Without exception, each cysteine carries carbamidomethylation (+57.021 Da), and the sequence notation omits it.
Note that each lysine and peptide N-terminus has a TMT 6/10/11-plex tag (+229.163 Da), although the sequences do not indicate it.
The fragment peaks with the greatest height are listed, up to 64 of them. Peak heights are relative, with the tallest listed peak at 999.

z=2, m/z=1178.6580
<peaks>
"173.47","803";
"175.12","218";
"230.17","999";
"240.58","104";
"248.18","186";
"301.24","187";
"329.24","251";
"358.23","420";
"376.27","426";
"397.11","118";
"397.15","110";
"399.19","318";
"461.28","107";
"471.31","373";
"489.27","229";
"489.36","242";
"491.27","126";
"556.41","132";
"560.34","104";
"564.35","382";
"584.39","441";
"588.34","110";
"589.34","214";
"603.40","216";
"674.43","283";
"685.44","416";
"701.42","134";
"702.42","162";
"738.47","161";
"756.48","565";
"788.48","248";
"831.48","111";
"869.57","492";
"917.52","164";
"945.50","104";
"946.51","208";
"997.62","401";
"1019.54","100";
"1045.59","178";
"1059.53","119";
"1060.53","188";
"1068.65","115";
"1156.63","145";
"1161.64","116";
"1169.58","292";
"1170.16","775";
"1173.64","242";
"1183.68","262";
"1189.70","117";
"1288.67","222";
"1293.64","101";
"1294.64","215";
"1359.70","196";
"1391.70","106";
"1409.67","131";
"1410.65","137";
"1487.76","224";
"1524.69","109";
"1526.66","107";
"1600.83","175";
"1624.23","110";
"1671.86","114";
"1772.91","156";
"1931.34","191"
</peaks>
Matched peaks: 376.27 [y(1)], 489.36 [y(2)], 603.40 [y(3)], 674.43 [y(4)], 788.48 [y(5)], 917.52 [y(6)], 1045.59 [y(7)], 1173.64 [y(8)], 1288.67 [y(9)], 1359.70 [y(10)], 1487.76 [y(11)], 1600.83 [y(12)], 1671.86 [y(13)], 1772.91 [y(14)], 358.23 [b(1)], 471.31 [b(2)], 584.39 [b(3)], 685.44 [b(4)], 756.48 [b(5)], 869.57 [b(6)], 997.62 [b(7)], 1068.65 [b(8)], 1183.68 [b(9)], 1156.63 [y(8)-NH3], 738.47 [b(5)-H2O], 556.41 [a(3)], 1170.16 [prec-NH3++], 230.17 [tag ion]
Top candidate: QLLTALQADQQENANLK
Confidence in the match: 99%
Mods: only the fixed ones | Calculated mass: 2355.3164 Da | Precursor error: -6.3 ppm | Intensity explained: 58% | Backbone bonds with an ion: 16 of 16

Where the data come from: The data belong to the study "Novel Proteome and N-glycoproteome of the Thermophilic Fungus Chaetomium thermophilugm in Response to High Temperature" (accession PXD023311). Organism of origin: Thermochaetoides thermophila. The enzyme used for digestion was trypsin. How were the spectra acquired? On Q Exactive Plus, using HCD.